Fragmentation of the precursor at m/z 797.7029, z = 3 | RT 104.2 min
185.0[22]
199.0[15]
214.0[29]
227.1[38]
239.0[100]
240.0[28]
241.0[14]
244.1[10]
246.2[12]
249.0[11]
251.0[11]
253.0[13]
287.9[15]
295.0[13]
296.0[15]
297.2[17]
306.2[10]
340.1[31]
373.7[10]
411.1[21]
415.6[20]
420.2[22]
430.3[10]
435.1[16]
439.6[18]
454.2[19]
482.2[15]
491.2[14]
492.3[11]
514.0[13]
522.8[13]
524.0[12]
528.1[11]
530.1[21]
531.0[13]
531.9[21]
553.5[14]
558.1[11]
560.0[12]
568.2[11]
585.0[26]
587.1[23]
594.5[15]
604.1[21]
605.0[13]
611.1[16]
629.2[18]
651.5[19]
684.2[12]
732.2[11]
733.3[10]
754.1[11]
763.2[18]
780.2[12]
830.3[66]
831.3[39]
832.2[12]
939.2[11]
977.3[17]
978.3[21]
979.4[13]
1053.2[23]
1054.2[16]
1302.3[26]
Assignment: TM[Oxidation]GEWHDQADNIFPELAACVK
How sure: 0.99
Alternatives: none close
Molecular formula: C104H155N27O34S2; Monoisotopic mass: 2390.0671 Da; Error: +8.3 ppm; Intensity explained: 22%; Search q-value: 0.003; Measured neutral mass: 2390.087 Da
Fragment matches:
  246.2 y2
  420.2 y4
  491.2 y5
  604.1 y6
  830.3 y8
  415.6 y8^2
  977.3 y9
  249.0 b2
  306.2 b3
  435.1 b4
  287.9 b3-H2O
  831.3 y8 13C

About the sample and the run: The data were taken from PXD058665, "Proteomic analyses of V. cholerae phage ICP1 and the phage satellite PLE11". The study's record names Vibrio cholerae O1 biovar El Tor str. N16961 and Vibrio phage ICP1_2006_E. Virions purified by micellar extraction, centrifugation and gel filtration; pooled fractions run on SDS-PAGE, lanes cut and trypsin digested in gel; nanoLC C18 140-min gradient, Orbitrap Fusion Lumos data-dependent top-20 MS/MS; PEAKS search. The digest was prepared with trypsin. Measured on Orbitrap Fusion Lumos (HCD). Fragment m/z values are accurate only to about 0.5.